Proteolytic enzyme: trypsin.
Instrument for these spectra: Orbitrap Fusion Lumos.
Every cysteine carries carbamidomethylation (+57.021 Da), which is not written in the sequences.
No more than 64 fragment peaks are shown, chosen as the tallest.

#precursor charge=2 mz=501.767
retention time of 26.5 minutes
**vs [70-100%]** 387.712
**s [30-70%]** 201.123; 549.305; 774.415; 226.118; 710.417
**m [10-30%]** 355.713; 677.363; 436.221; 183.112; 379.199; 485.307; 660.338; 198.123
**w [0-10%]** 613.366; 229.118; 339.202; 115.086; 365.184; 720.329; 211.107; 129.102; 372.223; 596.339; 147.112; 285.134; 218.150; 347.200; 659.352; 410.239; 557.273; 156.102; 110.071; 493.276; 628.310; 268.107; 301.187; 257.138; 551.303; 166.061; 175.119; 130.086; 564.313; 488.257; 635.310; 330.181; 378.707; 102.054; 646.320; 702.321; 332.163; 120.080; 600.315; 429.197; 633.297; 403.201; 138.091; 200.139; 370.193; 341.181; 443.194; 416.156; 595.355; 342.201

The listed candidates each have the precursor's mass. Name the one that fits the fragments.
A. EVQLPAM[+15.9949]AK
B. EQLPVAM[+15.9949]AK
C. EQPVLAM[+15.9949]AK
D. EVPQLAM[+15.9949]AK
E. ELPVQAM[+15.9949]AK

Answer: D
Matching b and y ions: 7 for A, 4 for B, 5 for C, 9 for D and 4 for E.

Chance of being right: 99%
Fragment matches: 147.112 [y_1], 218.150 [y_2], 365.184 [y_3], 436.221 [y_4], 549.305 [y_5], 677.363 [y_6], 774.415 [y_7], 387.712 [y_7++], 229.118 [b_2], 129.102 [y_1-H2O], 130.086 [y_1-NH3], 200.139 [y_2-H2O], 301.187 [y_3-CH4SO], 372.223 [y_4-CH4SO], 485.307 [y_5-CH4SO], 613.366 [y_6-CH4SO], 660.338 [y_6-NH3], 710.417 [y_7-CH4SO], 355.713 [y_7-CH4SO++], 379.199 [y_7-NH3++], 211.107 [b_2-H2O], 102.054 [a_1], 201.123 [a_2], 198.123 [internal PQ-CO], 226.118 [internal PQ], 332.163 [internal LAM[+15.9949]], 339.202 [internal PQL], 403.201 [internal LAM[+15.9949]A], 410.239 [internal PQLA], 557.273 [internal PQLAM[+15.9949]], 628.310 [internal PQLAM[+15.9949]A]